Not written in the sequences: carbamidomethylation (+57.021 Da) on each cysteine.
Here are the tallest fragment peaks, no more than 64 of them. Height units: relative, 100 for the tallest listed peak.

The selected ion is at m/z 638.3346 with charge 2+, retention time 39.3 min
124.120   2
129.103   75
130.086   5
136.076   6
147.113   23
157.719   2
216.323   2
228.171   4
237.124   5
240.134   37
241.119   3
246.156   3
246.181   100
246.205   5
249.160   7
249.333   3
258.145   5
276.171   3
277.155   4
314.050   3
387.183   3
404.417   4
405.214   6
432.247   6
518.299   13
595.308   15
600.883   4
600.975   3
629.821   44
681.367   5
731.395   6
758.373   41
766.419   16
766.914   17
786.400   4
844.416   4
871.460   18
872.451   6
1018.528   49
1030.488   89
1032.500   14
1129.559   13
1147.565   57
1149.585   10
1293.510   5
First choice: KEFIYYADVK
How sure: secure, 99%
PTMs: none
Monoisotopic mass: 1274.6547 Da
Share of listed intensity explained: 84%
Observed mass: 1274.655 Da
Peak assignments: y1-H2O 129.10 | y1-NH3 130.09 | immonium Y 136.08 | y1 147.11 | y2-H2O 228.17 | b2-H2O 240.13 | b2-NH3 241.12 | y2 246.18 | IY-CO internal 249.16 | b2 258.15 | IY internal 277.16 | b3 405.21 | y4 432.25 | b4 518.30 | y5 595.31 | p-NH3²⁺ 629.82 | b5 681.37 | y6 758.37 | b6 844.42 | y7 871.46 | y8 1018.53 | b8 1030.49 | b9 1129.56 | y9 1147.57

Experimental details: Organism(s): Homo sapiens. Peptides were produced with trypsin as the protease. Fragment ions were generated by HCD.